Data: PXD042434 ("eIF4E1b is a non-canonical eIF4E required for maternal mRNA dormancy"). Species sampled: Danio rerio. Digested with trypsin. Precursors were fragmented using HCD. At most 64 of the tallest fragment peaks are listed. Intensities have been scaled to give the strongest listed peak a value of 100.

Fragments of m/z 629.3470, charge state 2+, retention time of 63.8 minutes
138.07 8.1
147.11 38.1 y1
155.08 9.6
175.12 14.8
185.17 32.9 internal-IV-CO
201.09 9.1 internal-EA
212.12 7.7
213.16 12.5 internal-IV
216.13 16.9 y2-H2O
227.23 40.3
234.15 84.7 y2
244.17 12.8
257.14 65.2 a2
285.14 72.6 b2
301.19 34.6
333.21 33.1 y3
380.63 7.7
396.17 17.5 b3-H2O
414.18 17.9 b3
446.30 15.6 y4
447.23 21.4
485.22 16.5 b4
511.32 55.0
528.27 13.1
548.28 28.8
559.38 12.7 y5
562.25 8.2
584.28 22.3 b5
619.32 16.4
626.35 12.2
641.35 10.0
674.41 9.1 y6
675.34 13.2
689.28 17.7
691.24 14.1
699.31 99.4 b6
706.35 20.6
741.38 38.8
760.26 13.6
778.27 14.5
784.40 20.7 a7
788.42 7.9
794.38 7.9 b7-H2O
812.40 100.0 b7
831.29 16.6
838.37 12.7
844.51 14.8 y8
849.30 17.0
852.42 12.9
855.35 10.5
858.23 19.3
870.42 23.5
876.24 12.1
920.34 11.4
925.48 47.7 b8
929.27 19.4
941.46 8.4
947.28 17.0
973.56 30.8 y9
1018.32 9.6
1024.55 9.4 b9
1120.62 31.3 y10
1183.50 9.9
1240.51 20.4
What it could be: {"HFEAVDIIVSK": "firm"}
Chemical formula: C58H92N14O17; Calculated mass: 1256.6765 Da; Share of listed intensity explained: 56%; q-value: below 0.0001; Organism: Danio rerio